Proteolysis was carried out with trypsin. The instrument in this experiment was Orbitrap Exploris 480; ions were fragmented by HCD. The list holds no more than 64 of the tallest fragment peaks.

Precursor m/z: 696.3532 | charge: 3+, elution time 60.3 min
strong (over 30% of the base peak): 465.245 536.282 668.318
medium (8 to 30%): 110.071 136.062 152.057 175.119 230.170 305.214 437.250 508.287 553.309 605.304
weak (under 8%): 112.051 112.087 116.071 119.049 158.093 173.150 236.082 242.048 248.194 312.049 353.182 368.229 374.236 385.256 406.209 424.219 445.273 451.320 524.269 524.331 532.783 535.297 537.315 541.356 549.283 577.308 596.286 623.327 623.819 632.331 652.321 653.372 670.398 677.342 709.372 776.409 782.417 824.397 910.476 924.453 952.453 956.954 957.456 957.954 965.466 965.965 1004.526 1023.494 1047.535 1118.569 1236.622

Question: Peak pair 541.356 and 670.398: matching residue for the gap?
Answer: It works out to 129.042, which fits glutamate (E) (residue mass 129.043).

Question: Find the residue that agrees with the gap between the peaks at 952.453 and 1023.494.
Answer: Peak-to-peak difference 71.041; matches alanine (A), residue mass 71.037.

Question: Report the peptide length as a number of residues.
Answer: The peptide is 14 residues long.

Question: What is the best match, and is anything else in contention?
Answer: [+304.2071]-C[+57.0215]MIDQAHQEERPIR (99%)

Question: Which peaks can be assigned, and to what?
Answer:
110.071  Imm-H
112.087  Imm-R-NH3
158.093  y1-NH3
175.119  y1
305.214  intact tag
368.229  y3-NH3
385.256  y3
437.250  a1
465.245  b1
524.269  y8-NH3(2+)
524.331  y4-NH3
532.783  y8(2+)
541.356  y4
596.286  b2
623.327  y10-H2O(2+)
623.819  y10-NH3(2+)
632.331  y10(2+)
653.372  y5-NH3
670.398  y5
709.372  b3
782.417  y6-NH3
824.397  b4
910.476  y7-NH3
924.453  a5
952.453  b5
1023.494  b6
1047.535  y8-NH3
1118.569  y9-NH3

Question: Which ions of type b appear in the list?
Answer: b1, b2, b3, b4, b5 and b6.

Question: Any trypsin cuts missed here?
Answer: No missed sites.